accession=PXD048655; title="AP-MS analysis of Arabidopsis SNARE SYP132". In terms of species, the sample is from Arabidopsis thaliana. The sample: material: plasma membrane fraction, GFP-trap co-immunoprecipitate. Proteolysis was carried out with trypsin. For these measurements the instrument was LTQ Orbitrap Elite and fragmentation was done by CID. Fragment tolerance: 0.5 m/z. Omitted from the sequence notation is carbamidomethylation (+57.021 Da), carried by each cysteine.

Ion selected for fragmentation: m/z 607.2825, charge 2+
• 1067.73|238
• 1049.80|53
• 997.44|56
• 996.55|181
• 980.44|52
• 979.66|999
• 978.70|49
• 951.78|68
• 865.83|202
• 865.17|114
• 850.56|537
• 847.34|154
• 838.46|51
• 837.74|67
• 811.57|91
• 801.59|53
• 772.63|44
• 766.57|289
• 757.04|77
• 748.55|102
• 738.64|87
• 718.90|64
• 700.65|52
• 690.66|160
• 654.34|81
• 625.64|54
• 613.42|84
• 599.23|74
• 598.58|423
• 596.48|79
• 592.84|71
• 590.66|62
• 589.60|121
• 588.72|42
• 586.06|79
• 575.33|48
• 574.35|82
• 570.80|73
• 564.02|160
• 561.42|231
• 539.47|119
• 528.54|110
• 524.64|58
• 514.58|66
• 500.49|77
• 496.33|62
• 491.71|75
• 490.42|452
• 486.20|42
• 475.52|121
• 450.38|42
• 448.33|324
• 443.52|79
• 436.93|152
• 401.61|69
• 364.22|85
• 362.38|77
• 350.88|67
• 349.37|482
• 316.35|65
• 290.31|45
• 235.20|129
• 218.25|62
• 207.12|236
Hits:
  SFQ(+0.98)CELVMAK, probability 99%
Precursor error: -1.2 ppm; Cleavages seen: 9 of 9; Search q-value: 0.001; Order taken from the database: none
Fragment assignments:
- 207.12: a(2)
- 218.25: y(2)
- 235.20: b(2)
- 349.37: y(3)
- 364.22: b(3)
- 448.33: y(4)
- 490.42: y(8)++
- 496.33: a(4)
- 561.42: y(5)
- 564.02: y(9)++
- 598.58: p-H2O++
- 690.66: y(6)
- 748.55: b(6)-H2O
- 766.57: b(6)
- 850.56: y(7)
- 978.70: b(8)-H2O
- 979.66: y(8)
- 996.55: b(8)
- 997.44: b(8) iso1
- 1067.73: b(9)